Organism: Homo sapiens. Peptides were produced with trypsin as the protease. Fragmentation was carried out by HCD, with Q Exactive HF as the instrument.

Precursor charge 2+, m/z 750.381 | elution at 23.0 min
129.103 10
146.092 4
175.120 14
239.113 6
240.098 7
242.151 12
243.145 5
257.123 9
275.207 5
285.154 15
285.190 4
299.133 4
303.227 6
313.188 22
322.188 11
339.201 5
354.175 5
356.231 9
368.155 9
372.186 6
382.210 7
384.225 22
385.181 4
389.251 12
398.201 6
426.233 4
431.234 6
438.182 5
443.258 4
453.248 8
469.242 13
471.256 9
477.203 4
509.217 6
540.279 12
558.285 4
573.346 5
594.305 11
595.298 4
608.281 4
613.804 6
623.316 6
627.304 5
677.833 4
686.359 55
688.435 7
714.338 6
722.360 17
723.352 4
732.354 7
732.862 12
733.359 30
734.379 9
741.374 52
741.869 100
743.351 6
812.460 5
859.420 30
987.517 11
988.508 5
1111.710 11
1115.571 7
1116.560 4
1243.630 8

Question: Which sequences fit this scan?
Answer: QQQQKHQYQQR
How sure: fairly confident, 90%

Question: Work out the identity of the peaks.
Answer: 175.120 [y1]; 431.234 [y3]; 594.305 [y4]; 722.360 [y5]; 859.420 [y6]; 987.517 [y7]; 1115.571 [y8]; 558.285 [y8++]; 1243.630 [y9]; 686.359 [y10++]; 257.123 [b2]; 385.181 [b3]; 613.804 [y9-NH3++]; 677.833 [y10-NH3++]; 239.113 [b2-H2O]; 240.098 [b2-NH3]; 368.155 [b3-NH3]; 623.316 [b5-H2O]; 741.374 [parent-H2O++]; 741.869 [parent-NH3++]

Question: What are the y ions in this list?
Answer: y1, y3, y4, y5, y6, y7, y8, y9 and y10.

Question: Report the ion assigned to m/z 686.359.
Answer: The signal at m/z 686.359 is annotated y10++: the last 10 residues (QQQKHQYQQR), charge 2+.

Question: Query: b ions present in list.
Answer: b2 and b3.